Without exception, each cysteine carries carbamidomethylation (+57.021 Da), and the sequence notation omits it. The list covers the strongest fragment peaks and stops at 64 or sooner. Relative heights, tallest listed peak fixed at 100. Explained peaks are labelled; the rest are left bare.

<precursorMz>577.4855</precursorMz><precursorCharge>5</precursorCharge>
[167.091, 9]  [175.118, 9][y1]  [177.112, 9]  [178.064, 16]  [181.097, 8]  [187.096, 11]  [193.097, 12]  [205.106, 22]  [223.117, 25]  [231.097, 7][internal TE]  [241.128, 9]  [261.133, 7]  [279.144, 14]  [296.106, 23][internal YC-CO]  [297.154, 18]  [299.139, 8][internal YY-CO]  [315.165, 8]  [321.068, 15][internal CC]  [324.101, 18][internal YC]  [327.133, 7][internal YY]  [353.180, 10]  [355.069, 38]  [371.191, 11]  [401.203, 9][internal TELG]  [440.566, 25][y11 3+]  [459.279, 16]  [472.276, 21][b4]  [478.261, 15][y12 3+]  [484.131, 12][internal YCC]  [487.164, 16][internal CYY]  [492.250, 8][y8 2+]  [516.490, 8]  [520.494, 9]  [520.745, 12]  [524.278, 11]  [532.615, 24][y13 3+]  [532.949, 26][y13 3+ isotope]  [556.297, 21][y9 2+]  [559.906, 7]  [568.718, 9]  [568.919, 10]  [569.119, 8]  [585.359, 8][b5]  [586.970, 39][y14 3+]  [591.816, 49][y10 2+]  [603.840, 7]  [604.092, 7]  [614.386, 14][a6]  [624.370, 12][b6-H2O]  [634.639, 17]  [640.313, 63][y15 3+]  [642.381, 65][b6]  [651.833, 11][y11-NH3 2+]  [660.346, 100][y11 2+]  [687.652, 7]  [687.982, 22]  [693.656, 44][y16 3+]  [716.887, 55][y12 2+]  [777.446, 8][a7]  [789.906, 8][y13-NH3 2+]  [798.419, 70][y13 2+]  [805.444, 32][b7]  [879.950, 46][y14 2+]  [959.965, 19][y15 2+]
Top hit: KITELGYCCYYIHAKMAQAHRNR
Assignment confidence: firm, 99%
Modified residues: only the fixed ones | Calculated monoisotopic mass: 2882.3891 Da | Explained intensity: 71% | Bonds covered: 13 of 22 | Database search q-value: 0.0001 | Source protein: ATP-dependent RNA helicase me31b (me31B, P23128) | Protein positions: 314-336 | Taxon: Drosophila melanogaster | Neutral mass: 2882.391 Da

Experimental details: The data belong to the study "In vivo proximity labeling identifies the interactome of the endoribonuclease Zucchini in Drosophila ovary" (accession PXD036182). The biological material was derived from Drosophila melanogaster. The sample: material: ovary; genotype: transgenic Zucchini-TurboID; treatment: bait: Zucchini-TurboID; extract: streptavidin-enriched biotinylated peptides. Cleaved with trypsin. Run on Orbitrap Eclipse, fragmented with HCD.